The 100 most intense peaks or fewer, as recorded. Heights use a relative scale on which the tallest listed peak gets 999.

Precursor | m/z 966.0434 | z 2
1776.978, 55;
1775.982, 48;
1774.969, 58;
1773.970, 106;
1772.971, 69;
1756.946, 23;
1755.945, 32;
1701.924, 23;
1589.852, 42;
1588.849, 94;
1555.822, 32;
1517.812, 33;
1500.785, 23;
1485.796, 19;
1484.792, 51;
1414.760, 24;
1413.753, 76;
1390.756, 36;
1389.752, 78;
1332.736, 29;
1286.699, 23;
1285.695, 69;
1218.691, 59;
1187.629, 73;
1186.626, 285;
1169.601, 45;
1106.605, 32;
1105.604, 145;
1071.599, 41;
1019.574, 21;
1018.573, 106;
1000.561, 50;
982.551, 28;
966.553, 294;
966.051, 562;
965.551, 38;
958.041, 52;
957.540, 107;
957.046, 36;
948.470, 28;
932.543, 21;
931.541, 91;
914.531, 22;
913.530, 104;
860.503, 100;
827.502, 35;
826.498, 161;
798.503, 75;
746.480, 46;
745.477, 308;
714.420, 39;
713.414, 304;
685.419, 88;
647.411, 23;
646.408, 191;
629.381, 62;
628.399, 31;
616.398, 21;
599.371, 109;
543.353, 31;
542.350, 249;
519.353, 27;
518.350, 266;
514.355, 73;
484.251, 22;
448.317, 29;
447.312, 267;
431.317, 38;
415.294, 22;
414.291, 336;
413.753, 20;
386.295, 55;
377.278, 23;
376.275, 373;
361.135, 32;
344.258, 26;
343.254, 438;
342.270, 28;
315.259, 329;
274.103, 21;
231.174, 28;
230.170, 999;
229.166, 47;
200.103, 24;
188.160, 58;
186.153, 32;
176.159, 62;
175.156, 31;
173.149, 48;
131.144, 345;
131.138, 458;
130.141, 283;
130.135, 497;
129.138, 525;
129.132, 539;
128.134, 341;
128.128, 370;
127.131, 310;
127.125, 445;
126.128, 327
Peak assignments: tag reporter = 126.128 | tag reporter = 127.125 | tag reporter = 127.131 | tag reporter = 128.128 | tag reporter = 128.134 | tag reporter = 129.132 | tag reporter = 129.138 | tag reporter = 130.135 | tag reporter = 130.141 | tag reporter = 131.138 | tag reporter = 131.144 | int AQ = 200.103 | tag ion = 230.170 | tag ion iso1 = 231.174 | int SAD = 274.103 | a1 = 315.259 | b1 = 343.254 | b1 iso1 = 344.258 | int SSAD = 361.135 | y1 = 376.275 | y1 iso1 = 377.278 | a2 = 386.295 | b2 = 414.291 | b2 iso1 = 415.294 | y2 = 447.312 | y2 iso1 = 448.317 | a3 = 514.355 | y3 = 518.350 | y3 iso1 = 519.353 | b3 = 542.350 | b3 iso1 = 543.353 | b4 = 599.371 | y4-H2O = 628.399 | y4-NH3 = 629.381 | y4 = 646.408 | y4 iso1 = 647.411 | a5 = 685.419 | b5 = 713.414 | b5 iso1 = 714.420 | y5 = 745.477 | y5 iso1 = 746.480 | a6 = 798.503 | b6 = 826.498 | b6 iso1 = 827.502 | y6 = 860.503 | b7 = 913.530 | b7 iso1 = 914.531 | y7 = 931.541 | y7 iso1 = 932.543 | prec-H2O++ = 957.046 | prec-NH3++ = 957.540 | prec-NH3++ iso1 = 958.041 | prec++ = 966.051 | prec++ iso1 = 966.553 | b8-H2O = 982.551 | b8 = 1000.561 | y8 = 1018.573 | y8 iso1 = 1019.574 | b9 = 1071.599 | y9 = 1105.604 | y9 iso1 = 1106.605 | b10-NH3 = 1169.601 | b10 = 1186.626 | b10 iso1 = 1187.629 | y10 = 1218.691 | b11 = 1285.695 | b11 iso1 = 1286.699 | y11 = 1332.736 | y12 = 1389.752 | y12 iso1 = 1390.756 | b12 = 1413.753 | b12 iso1 = 1414.760 | b13 = 1484.792 | b13 iso1 = 1485.796 | y13-NH3 = 1500.785 | y13 = 1517.812 | b14 = 1555.822 | y14 = 1588.849 | y14 iso1 = 1589.852
Potential peptides: {"(tmt)-IAQGNLSSADVQAAK(tmt)": "high"}
Share of listed intensity explained: 93%; Backbone bonds with an ion: 14 of 14; Precursor neutral mass: 1930.072 Da; Order not shown by the fragments: none

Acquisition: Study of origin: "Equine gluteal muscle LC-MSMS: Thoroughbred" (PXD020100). The sample is from Equus caballus. The study asks which muscle proteins and pathways underlie susceptibility to recurrent exertional rhabdomyolysis in Thoroughbred racehorses. Gluteus medius biopsies from race-trained mares taken after exercise were compared between healthy controls and RER-susceptible horses (between episodes) by TMT-labelled quantitative proteomics; dantrolene-treated susceptible horses were studied by RNA-seq. The single deposited run is a merged TMT11 multiplex containing all samples. Proteins were digested with trypsin. Spectrometer: Q Exactive HF.